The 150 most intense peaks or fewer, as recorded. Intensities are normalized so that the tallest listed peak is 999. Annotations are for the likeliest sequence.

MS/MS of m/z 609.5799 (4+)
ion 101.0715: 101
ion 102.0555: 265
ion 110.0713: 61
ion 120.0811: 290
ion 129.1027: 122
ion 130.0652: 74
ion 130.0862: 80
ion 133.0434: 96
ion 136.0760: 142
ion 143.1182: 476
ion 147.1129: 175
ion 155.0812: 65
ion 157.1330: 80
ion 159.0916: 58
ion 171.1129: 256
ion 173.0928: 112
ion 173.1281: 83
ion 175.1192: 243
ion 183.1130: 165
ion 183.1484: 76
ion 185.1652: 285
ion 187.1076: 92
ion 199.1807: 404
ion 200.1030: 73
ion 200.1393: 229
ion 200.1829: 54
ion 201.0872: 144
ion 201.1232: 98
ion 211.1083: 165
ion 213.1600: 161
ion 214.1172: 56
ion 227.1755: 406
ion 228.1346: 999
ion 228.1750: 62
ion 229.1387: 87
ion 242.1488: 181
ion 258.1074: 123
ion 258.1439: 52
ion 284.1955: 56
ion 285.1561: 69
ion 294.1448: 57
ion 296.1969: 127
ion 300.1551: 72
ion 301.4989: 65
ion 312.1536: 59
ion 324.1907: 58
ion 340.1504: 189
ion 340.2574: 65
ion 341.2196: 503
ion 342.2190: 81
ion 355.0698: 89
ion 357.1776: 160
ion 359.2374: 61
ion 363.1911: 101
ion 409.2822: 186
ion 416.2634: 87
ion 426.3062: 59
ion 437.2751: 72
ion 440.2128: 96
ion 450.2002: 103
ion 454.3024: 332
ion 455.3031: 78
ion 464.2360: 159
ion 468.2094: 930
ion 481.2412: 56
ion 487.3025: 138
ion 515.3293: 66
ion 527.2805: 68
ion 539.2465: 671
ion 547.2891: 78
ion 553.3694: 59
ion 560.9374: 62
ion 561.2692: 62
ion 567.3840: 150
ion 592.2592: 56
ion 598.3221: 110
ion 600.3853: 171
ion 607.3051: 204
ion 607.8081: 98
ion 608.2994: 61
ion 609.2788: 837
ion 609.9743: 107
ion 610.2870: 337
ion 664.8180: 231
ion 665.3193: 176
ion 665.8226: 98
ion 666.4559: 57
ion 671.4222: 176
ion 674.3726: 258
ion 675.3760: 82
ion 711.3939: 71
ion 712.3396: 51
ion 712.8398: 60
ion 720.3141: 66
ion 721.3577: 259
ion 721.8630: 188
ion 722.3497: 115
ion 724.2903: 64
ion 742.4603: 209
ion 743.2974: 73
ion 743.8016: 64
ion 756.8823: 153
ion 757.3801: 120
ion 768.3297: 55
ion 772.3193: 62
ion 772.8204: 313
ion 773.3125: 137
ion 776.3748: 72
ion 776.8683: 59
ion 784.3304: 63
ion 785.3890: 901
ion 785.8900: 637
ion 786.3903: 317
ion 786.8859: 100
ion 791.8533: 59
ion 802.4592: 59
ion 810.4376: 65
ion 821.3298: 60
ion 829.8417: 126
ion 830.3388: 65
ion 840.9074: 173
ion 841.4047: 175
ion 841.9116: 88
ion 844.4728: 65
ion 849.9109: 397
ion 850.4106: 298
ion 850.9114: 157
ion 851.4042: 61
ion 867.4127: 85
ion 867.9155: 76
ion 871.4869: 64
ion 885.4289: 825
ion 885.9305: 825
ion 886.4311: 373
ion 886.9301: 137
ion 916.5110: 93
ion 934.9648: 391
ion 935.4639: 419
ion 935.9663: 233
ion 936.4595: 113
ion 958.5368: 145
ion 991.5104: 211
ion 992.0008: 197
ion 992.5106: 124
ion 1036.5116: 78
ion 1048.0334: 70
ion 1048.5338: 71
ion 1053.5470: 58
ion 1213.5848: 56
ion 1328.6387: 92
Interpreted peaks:
102.0555: immonium E
110.0713: immonium H
129.1027: y1-H2O
130.0862: y1-NH3
133.0434: immonium C(cam)
143.1182: int VA-CO
147.1129: y1
171.1129: int VA
173.0928: y3-H2O++
185.1652: int IV-CO
199.1807: int II-CO
200.1393: a2
200.1829: int II-CO iso1
201.0872: int AE
211.1083: b2-NH3
213.1600: int IV
227.1755: int II
228.1346: b2
229.1387: b2 iso1
242.1488: int GAI
258.1074: int AEG
258.1439: y2-H2O
284.1955: int IVA
300.1551: int VAE
324.1907: b3-NH3
340.2574: int III
341.2196: b3
357.1776: int VAEG
363.1911: y3
426.3062: a4
437.2751: b4-NH3
454.3024: b4
455.3031: b4 iso1
464.2360: y4
481.2412: y12+++
567.3840: b5
607.3051: y10++
607.8081: y10++ iso1
664.8180: y11++
665.3193: y11++ iso1
665.8226: y11++ iso2
666.4559: b6
674.3726: y6
675.3760: y6 iso1
712.8398: y12-NH3++
721.3577: y12++
721.8630: y12++ iso1
756.8823: y13++
757.3801: y13++ iso1
785.3890: y14++
785.8900: y14++ iso1
786.3903: y14++ iso2
786.8859: y14++ iso3
840.9074: y15-H2O++
841.4047: y15-H2O++ iso1
841.9116: y15-H2O++ iso2
849.9109: y15++
850.4106: y15++ iso1
850.9114: y15++ iso2
885.4289: y16++
885.9305: y16++ iso1
886.4311: y16++ iso2
886.9301: y16++ iso3
916.5110: y8
934.9648: y17++
935.4639: y17++ iso1
935.9663: y17++ iso2
936.4595: y17++ iso3
991.5104: y18++
1328.6387: y11
Interpretation: LNIIIVAEGAIDC[+57.0215]HNKPITSEK - very high, 99%
Formula: C106H179N29O34S
Calculated monoisotopic mass: 2434.2890 Da
Backbone bonds with an ion: 16 of 21
Neutral mass: 2434.290 Da
Order taken from the database: L1-N2, C13-H14, N15-K16, P17-I18, S20-E21

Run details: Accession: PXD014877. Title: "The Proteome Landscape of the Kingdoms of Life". The sample: organism: Gallus gallus; fraction: high-pH fraction 7. Enzymatic digestion was performed using trypsin. These are HCD spectra acquired on Q Exactive.